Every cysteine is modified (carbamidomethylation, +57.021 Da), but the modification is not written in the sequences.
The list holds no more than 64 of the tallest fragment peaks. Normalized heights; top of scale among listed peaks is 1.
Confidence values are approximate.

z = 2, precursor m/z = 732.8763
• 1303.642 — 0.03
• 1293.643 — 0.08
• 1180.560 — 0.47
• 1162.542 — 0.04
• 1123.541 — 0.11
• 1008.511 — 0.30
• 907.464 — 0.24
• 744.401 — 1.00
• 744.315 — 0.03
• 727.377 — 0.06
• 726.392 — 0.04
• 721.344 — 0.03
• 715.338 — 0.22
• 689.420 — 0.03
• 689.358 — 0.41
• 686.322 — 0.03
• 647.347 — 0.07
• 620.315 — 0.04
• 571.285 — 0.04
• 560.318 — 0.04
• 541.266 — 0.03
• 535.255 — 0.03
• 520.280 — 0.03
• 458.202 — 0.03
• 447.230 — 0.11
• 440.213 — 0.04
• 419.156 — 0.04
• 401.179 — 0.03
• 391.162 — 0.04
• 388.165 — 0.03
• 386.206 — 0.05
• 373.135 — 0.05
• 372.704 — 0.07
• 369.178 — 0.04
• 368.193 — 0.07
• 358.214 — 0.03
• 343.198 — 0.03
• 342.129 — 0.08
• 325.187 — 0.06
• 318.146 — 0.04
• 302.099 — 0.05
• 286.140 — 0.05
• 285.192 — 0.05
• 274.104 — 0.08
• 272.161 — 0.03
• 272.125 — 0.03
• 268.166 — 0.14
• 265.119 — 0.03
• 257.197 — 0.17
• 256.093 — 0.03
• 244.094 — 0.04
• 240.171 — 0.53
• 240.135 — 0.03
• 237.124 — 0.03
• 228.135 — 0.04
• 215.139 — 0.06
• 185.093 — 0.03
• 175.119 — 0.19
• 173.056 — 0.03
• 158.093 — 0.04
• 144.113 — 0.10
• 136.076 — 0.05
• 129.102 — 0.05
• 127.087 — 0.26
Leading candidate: (carb)-KLGDTYPSISNAR (confidence 0.99)
Calculated monoisotopic mass: 1463.7369 Da; Precursor error: +0.8 ppm; Protein: Aminopeptidase B (RNPEP, Q9H4A4); Protein positions: 555-567; Species: Homo sapiens; Observed mass: 1463.738 Da; Order not shown by the fragments: S10-A12
Annotated peaks: 175.119 y1+; 447.230 y4+; 560.318 y5+; 647.347 y6+; 744.401 y7+; 372.704 y7++; 907.464 y8+; 1008.511 y9+; 1123.541 y10+; 1180.560 y11+; 1293.643 y12+; 285.192 b2+; 158.093 y1-NH3+; 726.392 y7-H2O+; 727.377 y7-NH3+; 1162.542 y11-H2O+; 268.166 b2-NH3+; 325.187 b3-NH3+; 440.213 b4-NH3+; 541.266 b5-NH3+; 144.113 a1+; 257.197 a2+; 173.056 int(GD); 185.093 int(PS); 237.124 int(TY-CO); 256.093 int(GDT-H2O); 265.119 int(TY); 274.104 int(GDT); 286.140 int(LGD); 386.206 int(ISNA); 136.076 imm(Y)

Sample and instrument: Sample source (organism): Homo sapiens. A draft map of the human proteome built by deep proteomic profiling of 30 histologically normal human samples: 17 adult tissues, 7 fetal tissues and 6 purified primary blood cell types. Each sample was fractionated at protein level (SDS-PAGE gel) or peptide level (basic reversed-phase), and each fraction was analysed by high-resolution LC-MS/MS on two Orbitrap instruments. Sample conditions: clinical group: histologically normal; time: adult; material: monocytes; extract: basic reversed-phase peptide fractionation; method: basic reversed-phase fractionation, LTQ Orbitrap Elite; fraction: 03. Proteolytic enzyme: trypsin. Fragmentation method: HCD.